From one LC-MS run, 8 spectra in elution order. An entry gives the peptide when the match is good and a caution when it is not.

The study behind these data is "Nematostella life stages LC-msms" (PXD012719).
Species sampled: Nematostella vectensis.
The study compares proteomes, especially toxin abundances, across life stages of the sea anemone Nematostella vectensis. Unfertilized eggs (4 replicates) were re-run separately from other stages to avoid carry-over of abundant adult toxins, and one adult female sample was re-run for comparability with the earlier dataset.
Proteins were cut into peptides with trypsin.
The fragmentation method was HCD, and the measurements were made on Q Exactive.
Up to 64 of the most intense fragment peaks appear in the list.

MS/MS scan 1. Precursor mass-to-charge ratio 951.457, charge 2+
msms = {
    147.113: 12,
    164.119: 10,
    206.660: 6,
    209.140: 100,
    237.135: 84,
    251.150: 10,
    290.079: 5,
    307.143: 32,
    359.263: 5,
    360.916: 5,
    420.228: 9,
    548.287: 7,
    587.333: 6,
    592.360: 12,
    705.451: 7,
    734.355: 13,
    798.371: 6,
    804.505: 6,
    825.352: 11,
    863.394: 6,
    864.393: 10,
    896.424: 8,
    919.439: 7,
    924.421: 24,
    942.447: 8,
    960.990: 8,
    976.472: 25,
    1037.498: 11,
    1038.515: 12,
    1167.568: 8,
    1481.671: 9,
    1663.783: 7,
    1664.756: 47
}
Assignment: HVGEEC(cam)LVLEGEQLC(cam)K with an M+2 precursor, 99%
Calculated mass: 1898.8866 Da; Observed mass: 1900.899 Da (M+2 peak); Order not fixed by the main ion series: H1-V2, G3-L7, G11-E12
What each peak is:
209.140 a2
237.135 b2
307.143 y2
976.472 y8
924.421 b8
734.355 y6
147.113 y1
1037.498 b9
825.352 b7
864.393 y7 isotope
420.228 y3
896.424 a8
1663.783 y14
548.287 y4
863.394 y7
290.079 int. EC(cam)

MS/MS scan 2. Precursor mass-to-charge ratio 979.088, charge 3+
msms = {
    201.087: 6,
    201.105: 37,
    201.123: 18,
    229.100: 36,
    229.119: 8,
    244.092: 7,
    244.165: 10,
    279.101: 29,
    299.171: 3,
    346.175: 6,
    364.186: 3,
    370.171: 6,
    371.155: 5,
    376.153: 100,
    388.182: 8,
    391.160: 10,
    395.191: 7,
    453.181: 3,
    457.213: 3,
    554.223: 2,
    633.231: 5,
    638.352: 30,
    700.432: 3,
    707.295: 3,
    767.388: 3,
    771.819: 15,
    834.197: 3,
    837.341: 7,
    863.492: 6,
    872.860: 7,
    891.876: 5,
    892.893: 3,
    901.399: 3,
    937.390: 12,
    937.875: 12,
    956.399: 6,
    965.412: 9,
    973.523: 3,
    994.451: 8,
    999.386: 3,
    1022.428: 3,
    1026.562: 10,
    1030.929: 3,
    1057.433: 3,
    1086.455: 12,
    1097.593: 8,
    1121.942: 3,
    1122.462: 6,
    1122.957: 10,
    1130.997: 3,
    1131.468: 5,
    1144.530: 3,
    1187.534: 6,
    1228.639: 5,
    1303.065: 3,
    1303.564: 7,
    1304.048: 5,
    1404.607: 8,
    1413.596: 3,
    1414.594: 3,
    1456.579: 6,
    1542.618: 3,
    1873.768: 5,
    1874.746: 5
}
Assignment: QTGTPPYC(cam)DGTHASPMVEMAEIGQPME with an M+1 precursor, 60%
Observed mass: 2934.242 Da (M+1 peak)
What each peak is:
376.153 y3
279.101 y2
1086.455 y20-H2O++
1122.957 b21-NH3++ isotope
965.412 b18++
388.182 b4
370.171 b4-H2O
956.399 b18-H2O++
1456.579 b14-NH3
1122.462 b21-NH3++
371.155 b4-NH3
633.231 int. PPYC(cam)D
891.876 b17-H2O++
1057.433 b20-H2O++
457.213 int. PMVE
299.171 int. IGQ
1030.929 b19++

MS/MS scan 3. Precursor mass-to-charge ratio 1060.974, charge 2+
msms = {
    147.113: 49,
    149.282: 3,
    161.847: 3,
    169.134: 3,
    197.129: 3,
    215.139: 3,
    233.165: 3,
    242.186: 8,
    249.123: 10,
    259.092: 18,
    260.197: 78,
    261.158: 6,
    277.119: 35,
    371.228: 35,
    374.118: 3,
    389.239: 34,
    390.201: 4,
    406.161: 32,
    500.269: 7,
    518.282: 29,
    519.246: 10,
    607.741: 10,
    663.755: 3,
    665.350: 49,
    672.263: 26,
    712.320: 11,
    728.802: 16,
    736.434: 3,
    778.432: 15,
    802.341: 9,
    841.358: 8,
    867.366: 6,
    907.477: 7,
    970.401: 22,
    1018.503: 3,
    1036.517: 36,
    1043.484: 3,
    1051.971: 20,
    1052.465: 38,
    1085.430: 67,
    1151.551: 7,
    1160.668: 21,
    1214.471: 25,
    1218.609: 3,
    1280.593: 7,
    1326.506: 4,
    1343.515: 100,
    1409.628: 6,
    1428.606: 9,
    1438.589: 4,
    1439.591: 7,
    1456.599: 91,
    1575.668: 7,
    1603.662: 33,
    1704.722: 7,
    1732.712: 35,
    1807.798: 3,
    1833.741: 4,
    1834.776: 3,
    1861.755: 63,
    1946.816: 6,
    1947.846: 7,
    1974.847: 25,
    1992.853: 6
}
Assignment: C(cam)LANN(-nh3)REEDEEIFEELK, 35%; or C(cam)LAN(-nh3)NREEDEEIFEELK, 35%
Observed mass: 2119.933 Da
What each peak is for the first candidate:
1343.515 b11
1456.599 b12
260.197 y2
1085.430 b9
1861.755 b15
665.350 y5
147.113 y1
1052.465 parent-NH3++
1036.517 y8
277.119 int. FE
371.228 y3-H2O
1732.712 b14
389.239 y3
1603.662 b13
406.161 int. FEE
518.282 y4
672.263 b11++
1214.471 b10
1974.847 b16
970.401 b8
1051.971 parent-H2O++
259.092 int. EE
728.802 b12++
778.432 y6
712.320 b6
607.741 b10++
519.246 int. EEIF
249.123 int. FE-CO
802.341 b13++
1428.606 a12
242.186 y2-H2O
841.358 b7
1151.551 y9
1704.722 a14
500.269 y4-H2O
1575.668 a13
907.477 y7
1280.593 y10
261.158 int. IF
1409.628 y11
390.201 int. EIF
1438.589 b12-H2O
233.165 int. IF-CO
663.755 b11-NH3++
374.118 int. EED
1018.503 y8-H2O

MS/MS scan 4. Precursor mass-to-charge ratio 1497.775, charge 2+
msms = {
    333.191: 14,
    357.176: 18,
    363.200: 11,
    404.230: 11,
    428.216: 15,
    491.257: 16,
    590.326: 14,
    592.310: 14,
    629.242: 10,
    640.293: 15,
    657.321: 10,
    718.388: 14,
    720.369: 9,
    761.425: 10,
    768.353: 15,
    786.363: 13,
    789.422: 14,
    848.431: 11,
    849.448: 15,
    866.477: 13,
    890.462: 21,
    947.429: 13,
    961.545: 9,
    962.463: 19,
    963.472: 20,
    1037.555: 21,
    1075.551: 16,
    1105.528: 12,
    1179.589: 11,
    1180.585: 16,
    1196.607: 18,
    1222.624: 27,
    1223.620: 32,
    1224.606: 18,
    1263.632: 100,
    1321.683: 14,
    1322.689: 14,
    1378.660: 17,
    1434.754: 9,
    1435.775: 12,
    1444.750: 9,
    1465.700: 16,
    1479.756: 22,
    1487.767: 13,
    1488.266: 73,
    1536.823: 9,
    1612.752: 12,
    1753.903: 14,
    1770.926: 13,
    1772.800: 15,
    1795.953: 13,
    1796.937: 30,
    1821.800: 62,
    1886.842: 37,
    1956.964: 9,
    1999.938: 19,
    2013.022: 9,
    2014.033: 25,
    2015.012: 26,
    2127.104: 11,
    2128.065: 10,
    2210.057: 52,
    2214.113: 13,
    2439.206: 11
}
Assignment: QVTLLSHSLGC(cam)PYTLVFLNQQSTAWK with an M+3 precursor, 95%
Calculated mass: 2990.5324 Da; Observed mass: 2993.535 Da (M+3 peak); Order not fixed by the main ion series: Q1-S8, G10-C11, P12-T14, S22-T23, W25-K26
What each peak is:
1488.266 parent-NH3++ isotope
1223.620 y10 isotope
1222.624 y10
2014.033 y17 isotope
963.472 y8 isotope
962.463 y8
1196.607 b11
1180.585 b11-NH3 isotope
1075.551 y9
849.448 b8-NH3
1322.689 y11 isotope
592.310 y5
1321.683 y11
333.191 y2
866.477 b8
1795.953 y15
1487.767 parent-NH3++
1179.589 b11-NH3
848.431 y7
404.230 y3
2127.104 b19-NH3
761.425 b7-H2O
1434.754 y12
2013.022 y17
961.545 b9-H2O
720.369 y6

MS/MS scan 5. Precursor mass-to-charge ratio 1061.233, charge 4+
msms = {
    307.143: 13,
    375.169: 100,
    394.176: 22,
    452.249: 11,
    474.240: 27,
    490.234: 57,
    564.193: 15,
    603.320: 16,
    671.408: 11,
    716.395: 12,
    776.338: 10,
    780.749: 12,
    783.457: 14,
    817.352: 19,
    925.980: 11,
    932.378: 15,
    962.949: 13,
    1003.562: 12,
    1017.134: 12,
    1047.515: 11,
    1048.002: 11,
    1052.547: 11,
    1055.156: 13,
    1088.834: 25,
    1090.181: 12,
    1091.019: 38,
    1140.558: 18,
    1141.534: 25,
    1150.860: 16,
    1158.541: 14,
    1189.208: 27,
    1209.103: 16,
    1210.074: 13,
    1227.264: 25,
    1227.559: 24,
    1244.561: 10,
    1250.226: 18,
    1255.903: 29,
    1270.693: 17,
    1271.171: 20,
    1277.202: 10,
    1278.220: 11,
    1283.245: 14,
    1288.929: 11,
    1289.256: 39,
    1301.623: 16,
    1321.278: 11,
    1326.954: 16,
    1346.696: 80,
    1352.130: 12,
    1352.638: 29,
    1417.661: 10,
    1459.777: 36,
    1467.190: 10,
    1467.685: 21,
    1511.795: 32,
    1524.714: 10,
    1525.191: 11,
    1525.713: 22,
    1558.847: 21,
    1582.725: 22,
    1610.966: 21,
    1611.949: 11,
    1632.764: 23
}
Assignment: TC(cam)IVSNNWTDDTETGQHVSGLSLIRPYFDDFFESC(cam)K with an M+3 precursor, 70%; or TC(cam)IVSN(deam)NWTDDTETGQHVSGLSLIRPYFDDFFESC(cam)K with an M+2 precursor, 10%; or TC(cam)IVSNN(deam)WTDDTETGQHVSGLSLIRPYFDDFFESC(cam)K with an M+2 precursor, 10%
Observed mass: 4240.903 Da (M+3 peak)
What each peak is for the first candidate:
375.169 b3
1289.256 y33+++ isotope
1091.019 y18++
1352.638 y23++ isotope
1255.903 y32+++
474.240 b4
1088.834 y28+++
1141.534 b30+++
1632.764 y28++
394.176 y3
1467.685 y25++ isotope
817.352 y6
1140.558 y19++
1301.623 y22++
1150.860 y29+++
1209.103 y20++
932.378 y7
307.143 y2
1055.156 y27+++
1352.130 y23++
1288.929 y33+++
1047.515 y17++
1524.714 y26++
1467.190 y25++

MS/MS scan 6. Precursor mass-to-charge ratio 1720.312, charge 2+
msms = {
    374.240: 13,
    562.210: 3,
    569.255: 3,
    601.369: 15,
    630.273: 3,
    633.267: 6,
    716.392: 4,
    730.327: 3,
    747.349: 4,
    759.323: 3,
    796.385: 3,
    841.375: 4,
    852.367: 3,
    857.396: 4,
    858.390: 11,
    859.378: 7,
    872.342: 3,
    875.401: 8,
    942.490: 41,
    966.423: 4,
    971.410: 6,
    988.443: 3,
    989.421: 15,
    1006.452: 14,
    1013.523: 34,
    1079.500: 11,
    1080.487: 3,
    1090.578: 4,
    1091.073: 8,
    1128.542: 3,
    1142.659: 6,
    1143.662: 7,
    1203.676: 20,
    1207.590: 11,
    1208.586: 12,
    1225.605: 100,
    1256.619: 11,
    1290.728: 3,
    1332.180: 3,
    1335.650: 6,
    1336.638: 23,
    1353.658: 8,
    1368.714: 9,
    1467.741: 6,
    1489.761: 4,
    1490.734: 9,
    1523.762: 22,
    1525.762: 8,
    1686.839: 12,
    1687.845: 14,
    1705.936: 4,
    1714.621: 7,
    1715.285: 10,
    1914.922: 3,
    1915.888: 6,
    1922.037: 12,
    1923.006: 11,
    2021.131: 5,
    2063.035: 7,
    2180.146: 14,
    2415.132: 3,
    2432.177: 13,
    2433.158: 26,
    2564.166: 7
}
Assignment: VTLNMGMQMPSWFDIYGLQPDAPEDQVNIK with an M+2 precursor, 90%
Calculated mass: 3436.6142 Da; Observed mass: 3438.609 Da (M+2 peak); Order not fixed by the main ion series: V1-M7, P10-F13, D14-I15, G17-L18, P23-E24, Q26-V27, N28-K30
What each peak is:
1225.605 y11
942.490 y8
1013.523 y9
1336.638 y12-NH3
1523.762 y14
601.369 y5
989.421 b9-NH3
1006.452 b9
1687.845 y15 isotope
2432.177 y21
374.240 y3
1686.839 y15
1208.586 y11-NH3
1207.590 y11-H2O
858.390 b8-NH3
875.401 b8
1353.658 y12
633.267 int. PSWFD
1335.650 y12-H2O
747.349 b7
857.396 b8-H2O
716.392 y6
730.327 b7-NH3
1914.922 y17
1128.542 y10
988.443 b9-H2O
2415.132 y21-NH3
569.255 int. PEDQV

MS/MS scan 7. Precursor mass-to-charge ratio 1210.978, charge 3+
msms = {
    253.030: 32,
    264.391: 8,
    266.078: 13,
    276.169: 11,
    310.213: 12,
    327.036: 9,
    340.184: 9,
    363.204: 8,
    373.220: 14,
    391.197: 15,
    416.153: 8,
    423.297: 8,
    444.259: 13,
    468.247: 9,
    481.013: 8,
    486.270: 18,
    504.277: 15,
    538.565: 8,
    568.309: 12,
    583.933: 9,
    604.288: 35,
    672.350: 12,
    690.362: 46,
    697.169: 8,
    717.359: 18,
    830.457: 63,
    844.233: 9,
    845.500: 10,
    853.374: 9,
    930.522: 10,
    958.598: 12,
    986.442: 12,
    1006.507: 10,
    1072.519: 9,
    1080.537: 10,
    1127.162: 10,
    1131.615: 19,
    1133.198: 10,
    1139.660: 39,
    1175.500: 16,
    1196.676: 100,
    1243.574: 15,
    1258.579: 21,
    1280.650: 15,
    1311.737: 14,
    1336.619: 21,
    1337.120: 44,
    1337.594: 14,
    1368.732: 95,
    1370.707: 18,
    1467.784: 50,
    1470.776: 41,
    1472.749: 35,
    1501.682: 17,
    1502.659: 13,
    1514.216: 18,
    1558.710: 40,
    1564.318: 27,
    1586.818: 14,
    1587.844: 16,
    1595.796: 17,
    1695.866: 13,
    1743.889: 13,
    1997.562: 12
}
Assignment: TAAFLWPALVHIMDQ(deam)PELQVGDGPIVLIC(cam)APTR with an M+1 precursor, 85%
Calculated mass: 3628.8786 Da; Observed mass: 3629.912 Da (M+1 peak); Order not fixed by the main ion series: T1-F4, P7-V10, H11-Q15, P16-Q19, G21-D22, P24-V26, T32-R33
What each peak is:
1196.676 y11
1368.732 y13
830.457 y7
1467.784 y14
690.362 b6
1470.776 y27++
1139.660 y10
604.288 y5
486.270 b5-H2O
504.277 b5
391.197 b4
1280.650 y23++
373.220 y3
1695.866 b15
444.259 y4
310.213 int. PIV
672.350 b6-H2O
276.169 y2
468.247 int. PELQ
363.204 a4
423.297 int. PIVL

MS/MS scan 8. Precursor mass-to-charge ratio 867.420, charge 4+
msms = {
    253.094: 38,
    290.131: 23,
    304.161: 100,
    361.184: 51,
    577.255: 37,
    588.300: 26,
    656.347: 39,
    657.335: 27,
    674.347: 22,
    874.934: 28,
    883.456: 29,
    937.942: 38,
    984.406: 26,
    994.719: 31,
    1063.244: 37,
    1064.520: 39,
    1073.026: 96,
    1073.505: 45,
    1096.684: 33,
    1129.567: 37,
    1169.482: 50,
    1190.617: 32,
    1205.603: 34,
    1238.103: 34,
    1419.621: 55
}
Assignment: YSAPVGVWMSEIGTLNQVIHLWQYDSADER with an M+2 precursor, 30%; or YSAPVGVWMSEIGTLN(deam)QVIHLWQYDSADER with an M+1 precursor, 20%; or YSAPVGVWMSEIGTLNQ(deam)VIHLWQYDSADER with an M+1 precursor, 5%
Observed mass: 3465.651 Da (M+2 peak)
What each peak is for the first candidate:
304.161 y2
1073.026 y18++
1419.621 y11
1169.482 y9
1064.520 y18-NH3++
656.347 b7-H2O
1129.567 y19++
577.255 y5
674.347 b7